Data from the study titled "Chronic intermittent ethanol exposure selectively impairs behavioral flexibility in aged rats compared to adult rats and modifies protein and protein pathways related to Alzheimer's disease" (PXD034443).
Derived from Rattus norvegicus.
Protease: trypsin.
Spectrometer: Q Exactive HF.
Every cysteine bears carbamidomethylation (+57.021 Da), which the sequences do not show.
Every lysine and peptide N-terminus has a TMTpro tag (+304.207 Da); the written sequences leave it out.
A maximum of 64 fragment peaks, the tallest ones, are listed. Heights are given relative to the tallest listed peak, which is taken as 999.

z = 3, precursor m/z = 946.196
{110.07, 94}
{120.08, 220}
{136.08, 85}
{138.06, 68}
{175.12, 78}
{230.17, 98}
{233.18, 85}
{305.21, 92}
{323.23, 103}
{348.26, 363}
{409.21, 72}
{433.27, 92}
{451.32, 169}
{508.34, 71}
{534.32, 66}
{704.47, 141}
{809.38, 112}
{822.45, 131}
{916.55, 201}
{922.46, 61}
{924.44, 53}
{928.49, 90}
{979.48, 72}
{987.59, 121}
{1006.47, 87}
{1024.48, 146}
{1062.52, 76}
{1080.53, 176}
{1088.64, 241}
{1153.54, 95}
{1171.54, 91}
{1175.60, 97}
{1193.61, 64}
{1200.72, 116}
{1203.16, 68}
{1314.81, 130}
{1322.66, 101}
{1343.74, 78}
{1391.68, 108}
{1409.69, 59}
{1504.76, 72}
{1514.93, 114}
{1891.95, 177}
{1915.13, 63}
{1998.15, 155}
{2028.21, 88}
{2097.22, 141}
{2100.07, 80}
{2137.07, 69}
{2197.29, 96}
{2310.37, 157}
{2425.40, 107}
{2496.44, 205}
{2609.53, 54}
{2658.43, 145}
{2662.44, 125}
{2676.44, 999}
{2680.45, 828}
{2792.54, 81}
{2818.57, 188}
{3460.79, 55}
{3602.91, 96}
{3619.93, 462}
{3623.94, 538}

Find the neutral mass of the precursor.
2835.566 Da, which is the difference m/z − 1.00728 multiplied by 3.

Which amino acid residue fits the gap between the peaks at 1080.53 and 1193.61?
The difference is 113.08, which corresponds to leucine or isoleucine (L/I), residue mass 113.08.

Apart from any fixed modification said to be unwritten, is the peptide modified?
No modifications to list.

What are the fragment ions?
{"y1": 451.32, "y3": 704.47, "y5": 916.55, "y6": 987.59, "y7": 1088.64, "y9": 1314.81, "y11": 1514.93, "y15": 1915.13, "y16": 2028.21, "b1": 433.27, "b2": 534.32, "b4": 809.38, "b5": 922.46, "b6": 979.48, "b7": 1080.53, "b8": 1193.61, "b9": 1322.66, "b10": 1409.69, "b7-H2O": 1062.52, "b8-H2O": 1175.60, "b10-H2O": 1391.68, "b11-H2O": 1504.76, "intact tag": 305.21}

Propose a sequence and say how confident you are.
QTCDLGTLESLLLTAPDRPK, 0.99

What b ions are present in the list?
b1, b2, b4, b5, b6, b7, b8, b9 and b10.

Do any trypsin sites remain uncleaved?
None present.